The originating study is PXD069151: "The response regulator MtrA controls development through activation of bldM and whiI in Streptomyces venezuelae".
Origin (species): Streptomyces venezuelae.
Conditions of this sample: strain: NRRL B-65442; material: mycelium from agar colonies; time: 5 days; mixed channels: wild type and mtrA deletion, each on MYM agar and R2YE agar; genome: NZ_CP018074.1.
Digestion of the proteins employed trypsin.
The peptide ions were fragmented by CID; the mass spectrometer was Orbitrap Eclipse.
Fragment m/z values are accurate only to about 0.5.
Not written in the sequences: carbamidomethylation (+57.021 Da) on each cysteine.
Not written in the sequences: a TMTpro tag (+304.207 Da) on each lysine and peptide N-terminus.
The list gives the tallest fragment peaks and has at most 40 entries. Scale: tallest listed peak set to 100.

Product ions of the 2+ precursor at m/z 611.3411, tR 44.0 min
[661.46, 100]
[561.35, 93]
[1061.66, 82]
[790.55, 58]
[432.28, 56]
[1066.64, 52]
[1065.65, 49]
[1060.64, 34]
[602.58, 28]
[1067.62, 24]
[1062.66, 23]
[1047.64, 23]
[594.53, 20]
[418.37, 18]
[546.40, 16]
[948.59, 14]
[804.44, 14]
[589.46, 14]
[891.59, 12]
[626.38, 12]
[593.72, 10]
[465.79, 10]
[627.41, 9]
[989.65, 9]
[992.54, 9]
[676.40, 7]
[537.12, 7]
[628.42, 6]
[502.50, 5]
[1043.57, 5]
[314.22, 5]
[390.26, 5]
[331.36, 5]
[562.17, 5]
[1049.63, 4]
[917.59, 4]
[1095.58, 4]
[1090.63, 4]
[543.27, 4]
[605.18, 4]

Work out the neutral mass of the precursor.
The neutral mass is 1220.668 Da, from (m/z − 1.00728) × 2.

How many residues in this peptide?
Length: 8 residues.

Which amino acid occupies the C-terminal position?
Arginine (R)

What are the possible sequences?
LQDETGVR, probability 99%

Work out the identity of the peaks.
mz,ion
331.36,y3
432.28,y4
561.35,y5
676.40,y6
804.44,y7
418.37,b1
546.40,b2
661.46,b3
790.55,b4
891.59,b5
948.59,b6
1047.64,b7
314.22,y3-NH3
543.27,y5-H2O
390.26,a1
602.58,prec-H2O(2+)
562.17,y5 13C

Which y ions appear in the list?
y3, y4, y5, y6 and y7.

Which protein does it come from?
Trk system potassium uptake protein TrkA (DEJ51_25495, A0A5P2DPK6), residues 165 to 172 (other genes whose proteins hold it: 1).

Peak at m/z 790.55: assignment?
The annotation at m/z 790.55 is b4, which stands for the first 4 residues (LQDE), charge 1+.

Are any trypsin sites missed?
None were missed.